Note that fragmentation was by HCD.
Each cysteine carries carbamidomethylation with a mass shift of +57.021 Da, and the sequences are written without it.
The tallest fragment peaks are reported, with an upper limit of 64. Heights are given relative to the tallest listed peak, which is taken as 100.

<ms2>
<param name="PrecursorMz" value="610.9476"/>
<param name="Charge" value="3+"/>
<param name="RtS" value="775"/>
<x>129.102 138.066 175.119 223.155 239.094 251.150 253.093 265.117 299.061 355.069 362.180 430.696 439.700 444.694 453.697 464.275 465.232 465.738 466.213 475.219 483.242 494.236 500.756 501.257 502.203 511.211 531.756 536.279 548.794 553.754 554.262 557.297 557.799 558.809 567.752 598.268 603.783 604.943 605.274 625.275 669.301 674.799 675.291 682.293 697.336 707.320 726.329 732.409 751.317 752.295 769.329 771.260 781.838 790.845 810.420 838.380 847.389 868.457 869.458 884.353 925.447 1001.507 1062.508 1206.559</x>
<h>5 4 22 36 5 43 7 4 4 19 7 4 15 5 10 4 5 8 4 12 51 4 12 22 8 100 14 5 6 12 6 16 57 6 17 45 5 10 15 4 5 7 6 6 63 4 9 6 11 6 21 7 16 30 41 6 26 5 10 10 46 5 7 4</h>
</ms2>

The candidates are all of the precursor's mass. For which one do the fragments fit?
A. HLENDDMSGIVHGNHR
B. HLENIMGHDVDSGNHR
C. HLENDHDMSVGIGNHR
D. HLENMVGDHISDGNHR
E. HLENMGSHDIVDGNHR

Chosen: E (HLENMGSHDIVDGNHR). Match counts for b and y ions: 9 for A, 9 for B, 9 for C, 13 for D and 23 for E.

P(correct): 99%
Ions assigned: 175.12 -> y(1), 223.16 -> a(2), 251.15 -> b(2), 253.09 -> internal HD, 362.18 -> b(3)-H2O, 444.69 -> b(8)-H2O^2+, 453.70 -> b(8)^2+, 465.23 -> y(4)-H2O, 466.21 -> y(4)-NH3, 483.24 -> y(4), 494.24 -> b(4), 502.20 -> b(9)-H2O^2+, 511.21 -> b(9)^2+, 531.76 -> y(9)^2+, 567.75 -> b(10)^2+, 598.27 -> y(5), 603.78 -> y(11)^2+, 604.94 -> precursor-H2O^3+, 605.27 -> precursor-NH3^3+, 625.28 -> b(5), 669.30 -> y(12)^2+, 674.80 -> b(12)^2+, 682.29 -> b(6), 697.34 -> y(6), 726.33 -> y(13)^2+, 751.32 -> b(7)-H2O, 752.30 -> b(7)-NH3, 769.33 -> b(7), 781.84 -> y(14)-H2O^2+, 790.85 -> y(14)^2+, 810.42 -> y(7), 838.38 -> y(15)-H2O^2+, 847.39 -> y(15)^2+, 925.45 -> y(8), 1062.51 -> y(9), 1206.56 -> y(11)